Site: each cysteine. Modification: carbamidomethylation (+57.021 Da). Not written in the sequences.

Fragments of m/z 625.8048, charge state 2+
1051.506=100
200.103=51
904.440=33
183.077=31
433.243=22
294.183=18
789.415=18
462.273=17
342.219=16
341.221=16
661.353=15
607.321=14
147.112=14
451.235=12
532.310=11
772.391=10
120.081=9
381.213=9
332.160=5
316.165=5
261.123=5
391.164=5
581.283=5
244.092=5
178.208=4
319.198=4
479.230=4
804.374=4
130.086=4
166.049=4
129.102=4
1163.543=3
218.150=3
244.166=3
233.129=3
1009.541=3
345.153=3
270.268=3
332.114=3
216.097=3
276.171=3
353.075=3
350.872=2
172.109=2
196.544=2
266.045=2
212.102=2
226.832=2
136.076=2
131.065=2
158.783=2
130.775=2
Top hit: AQFDQEVNTAK
Confidence in the match: 0.99
Modified residues: none
Monoisotopic mass: 1249.5939 Da
Precursor error: +0.9 ppm
Explained intensity: 66%
Backbone bonds with an ion: 9 of 10
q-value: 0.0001
Observed mass: 1249.595 Da
Order taken from the database: A1-Q2
Fragment matches:
120.081,immonium F
129.102,y1-H2O
130.086,y1-NH3
147.112,y1
172.109,a2
183.077,b2-NH3
200.103,b2
216.097,int(NT)
218.150,y2
244.092,int(DQ)
319.198,y3
391.164,int(QFD)
433.243,y4
532.310,y5
581.283,y10-H2O^2
661.353,y6
772.391,y7-NH3
789.415,y7
904.440,y8
1051.506,y9

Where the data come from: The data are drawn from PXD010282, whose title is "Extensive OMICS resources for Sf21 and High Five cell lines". Organisms in this study: Spodoptera frugiperda and Trichoplusia ni. Sample details: strain: High Five; material: cells; extract: tryptic peptides, high pH reversed-phase prefractionated; method: MaxQuant Andromeda peak list, HCD FTMS. Digestion: trypsin. Processing: isotope clusters collapsed and converted to charge 1; other peaks left as measured.